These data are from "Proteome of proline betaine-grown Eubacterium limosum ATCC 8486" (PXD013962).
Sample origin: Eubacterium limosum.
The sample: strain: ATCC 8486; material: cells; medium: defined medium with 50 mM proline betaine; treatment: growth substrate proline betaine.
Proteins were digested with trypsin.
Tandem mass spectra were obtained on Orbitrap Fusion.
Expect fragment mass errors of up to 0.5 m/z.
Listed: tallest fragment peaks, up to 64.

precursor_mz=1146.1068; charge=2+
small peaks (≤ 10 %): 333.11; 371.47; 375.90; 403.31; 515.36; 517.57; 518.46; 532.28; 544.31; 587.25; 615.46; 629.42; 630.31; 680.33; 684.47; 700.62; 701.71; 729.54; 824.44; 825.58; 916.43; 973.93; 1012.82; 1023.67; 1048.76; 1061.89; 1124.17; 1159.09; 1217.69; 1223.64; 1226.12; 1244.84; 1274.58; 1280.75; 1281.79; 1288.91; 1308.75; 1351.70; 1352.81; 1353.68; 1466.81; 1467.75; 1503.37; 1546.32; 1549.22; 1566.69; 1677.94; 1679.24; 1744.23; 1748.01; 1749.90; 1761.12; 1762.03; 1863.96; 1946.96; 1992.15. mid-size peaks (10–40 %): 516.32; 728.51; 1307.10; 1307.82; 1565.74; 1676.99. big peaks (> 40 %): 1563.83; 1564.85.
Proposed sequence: VPAYLAIPDAGGYSVLTAWAAGK 99%
Modifications: none
Theoretical neutral mass: 2290.1998 Da
Precursor mass error: -0.3 ppm
Matched intensity: 63%
Bonds covered: 10 of 22
Observed mass: 2290.199 Da
Residues whose order the peaks leave open: V1-A3, Y4-L5, G12-Y13, S14-A18, W19-K23
Peak identities:
403.31,a4+
515.36,y5-NH3+
516.32,a5+
532.28,y5+
544.31,b5+
615.46,b6+
700.62,a7+
728.51,b7+
729.54,b7+ 13C
825.58,b8+
1012.82,y20++
1223.64,y12+
1280.75,y13+
1281.79,y13+ 13C
1288.91,b13+
1351.70,y14+
1352.81,y14+ 13C
1466.81,y15+
1467.75,y15+ 13C
1563.83,y16+
1564.85,y16+ 13C
1676.99,y17+
1677.94,y17+ 13C
1748.01,y18+